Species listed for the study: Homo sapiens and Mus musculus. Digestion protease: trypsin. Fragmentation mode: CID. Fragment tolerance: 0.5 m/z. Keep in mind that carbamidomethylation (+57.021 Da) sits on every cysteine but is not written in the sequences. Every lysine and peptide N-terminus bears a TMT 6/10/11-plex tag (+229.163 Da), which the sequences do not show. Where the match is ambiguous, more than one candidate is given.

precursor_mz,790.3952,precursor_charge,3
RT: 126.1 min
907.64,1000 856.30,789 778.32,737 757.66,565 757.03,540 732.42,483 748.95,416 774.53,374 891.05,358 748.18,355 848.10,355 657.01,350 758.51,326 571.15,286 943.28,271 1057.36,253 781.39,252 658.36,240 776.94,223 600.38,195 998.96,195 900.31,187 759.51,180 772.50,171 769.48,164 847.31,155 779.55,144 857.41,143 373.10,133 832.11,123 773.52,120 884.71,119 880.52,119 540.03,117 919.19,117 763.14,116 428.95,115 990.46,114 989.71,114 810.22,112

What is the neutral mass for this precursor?
2368.164 Da, calculated as (m/z − 1.00728) × 3.

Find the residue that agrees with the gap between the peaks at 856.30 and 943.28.
The gap comes to 86.98. The residue that fits is serine (S), residue mass 87.03.

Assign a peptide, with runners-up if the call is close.
YFPSSCLDLNSPTSPTPTR (very high)

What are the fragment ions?
373.10 -> y3; 571.15 -> y5; 658.36 -> y6; 856.30 -> y8; 943.28 -> y9; 1057.36 -> y10; 540.03 -> b2; 657.01 -> b9(2+); 757.66 -> b11(2+); 900.31 -> b14(2+); 998.96 -> b16(2+); 748.18 -> b11-H2O(2+); 847.31 -> b13-H2O(2+); 891.05 -> b14-H2O(2+); 857.41 -> y8 isotope

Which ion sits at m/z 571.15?
Ion: y5. m/z: 571.15. Corresponds to the last 5 residues (PTPTR), charge 1+.